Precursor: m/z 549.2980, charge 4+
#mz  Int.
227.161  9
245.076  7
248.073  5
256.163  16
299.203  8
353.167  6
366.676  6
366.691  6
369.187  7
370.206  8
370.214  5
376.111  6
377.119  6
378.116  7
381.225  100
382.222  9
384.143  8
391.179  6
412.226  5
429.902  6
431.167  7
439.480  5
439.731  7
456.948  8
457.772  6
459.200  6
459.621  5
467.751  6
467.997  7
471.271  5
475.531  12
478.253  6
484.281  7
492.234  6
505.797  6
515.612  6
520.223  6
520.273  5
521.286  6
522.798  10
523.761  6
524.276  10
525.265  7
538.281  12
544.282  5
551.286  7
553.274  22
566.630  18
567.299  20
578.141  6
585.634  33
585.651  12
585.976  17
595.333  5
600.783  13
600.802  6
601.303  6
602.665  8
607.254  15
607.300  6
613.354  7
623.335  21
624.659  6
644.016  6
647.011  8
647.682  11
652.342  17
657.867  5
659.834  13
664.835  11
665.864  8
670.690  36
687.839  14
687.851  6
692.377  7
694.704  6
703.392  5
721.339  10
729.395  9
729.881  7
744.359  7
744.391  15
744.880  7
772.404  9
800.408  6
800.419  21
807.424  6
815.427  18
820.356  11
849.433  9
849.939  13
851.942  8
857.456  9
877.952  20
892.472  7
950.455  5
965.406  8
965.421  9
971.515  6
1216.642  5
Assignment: LAAALGPGSKKPEGAGHVGDPKH (confidence 0.99)
Chemical formula: C96H156N30O29
Precursor error: -1.2 ppm
Share of listed intensity explained: 34%
Bond coverage: 11 of 22
Order taken from the database: L1-A2, P7-G8, S9-K10, K11-G16, G19-D20, P21-H23
Annotated peaks: 381.23 -> y3+ | 670.69 -> y21+++ | 585.63 -> y18+++ | 553.27 -> y5+ | 623.34 -> y19+++ | 877.95 -> y18++ | 566.63 -> y17+++ | 652.34 -> y6+ | 256.16 -> b3+ | 849.94 -> y17++ isotope | 664.84 -> y13++ | 849.43 -> y17++ | 772.40 -> y15++ | 647.01 -> y20+++ | 370.21 -> internal PGSK | 703.39 -> b16++

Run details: Organism(s): Mus musculus. The sample: material: kidney; extract: endogenous peptide extract. Protease treatment was omitted before the peptides were measured. The instrument was timsTOF HT.